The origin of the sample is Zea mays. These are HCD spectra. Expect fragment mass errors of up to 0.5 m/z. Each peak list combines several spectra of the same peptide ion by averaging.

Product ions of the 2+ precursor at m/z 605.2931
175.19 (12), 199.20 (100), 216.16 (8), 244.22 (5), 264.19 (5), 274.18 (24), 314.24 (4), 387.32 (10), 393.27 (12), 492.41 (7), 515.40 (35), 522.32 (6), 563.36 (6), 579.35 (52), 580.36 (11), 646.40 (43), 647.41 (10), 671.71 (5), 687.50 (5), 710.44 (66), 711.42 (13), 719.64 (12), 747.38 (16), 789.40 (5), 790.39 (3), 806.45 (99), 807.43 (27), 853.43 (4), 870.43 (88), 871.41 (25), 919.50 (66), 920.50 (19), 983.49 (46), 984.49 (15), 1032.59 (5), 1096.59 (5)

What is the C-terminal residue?
Arginine (R).

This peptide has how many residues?
A total of 10 residues.

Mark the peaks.
175.19: y1; 199.20: a2; 393.27: y3; 492.41: y8++; 522.32: y4; 579.35: y5; 580.36: y5 M+1; 710.44: y6; 711.42: y6 M+1; 789.40: a7; 853.43: y7-NH3; 870.43: y7; 871.41: y7 M+1; 983.49: y8; 984.49: y8 M+1; 1096.59: y9

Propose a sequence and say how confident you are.
LLIC[Carbamidomethyl]MGEAM[Oxidation]R (98%)

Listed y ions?
y1, y3, y4, y5, y6, y7, y8 and y9.

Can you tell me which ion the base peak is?
Assignment for m/z 199.20: a2, i.e. the first 2 residues (LL), charge 1+, minus CO.